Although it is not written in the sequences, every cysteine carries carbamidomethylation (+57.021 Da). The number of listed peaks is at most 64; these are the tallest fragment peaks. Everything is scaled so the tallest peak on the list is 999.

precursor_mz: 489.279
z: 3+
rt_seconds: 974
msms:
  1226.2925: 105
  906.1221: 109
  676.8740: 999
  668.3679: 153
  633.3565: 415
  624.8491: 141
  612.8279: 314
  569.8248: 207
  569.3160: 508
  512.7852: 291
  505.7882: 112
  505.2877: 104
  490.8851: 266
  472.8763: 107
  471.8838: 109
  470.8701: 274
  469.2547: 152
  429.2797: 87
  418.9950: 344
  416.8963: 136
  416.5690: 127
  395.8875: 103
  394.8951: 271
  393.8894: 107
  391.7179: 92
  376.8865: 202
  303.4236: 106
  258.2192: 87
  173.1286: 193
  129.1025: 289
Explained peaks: none
Putative peptide: not identified
Measured neutral mass: 1464.815 Da

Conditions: The sample material stems from Bacillus atrophaeus ATCC 9372. Conditions of this sample: strain: ATCC 9372; material: spores; extract: SDS-PAGE single band, trypsin digest. The enzyme used for digestion was trypsin. Data acquired on Q Exactive HF.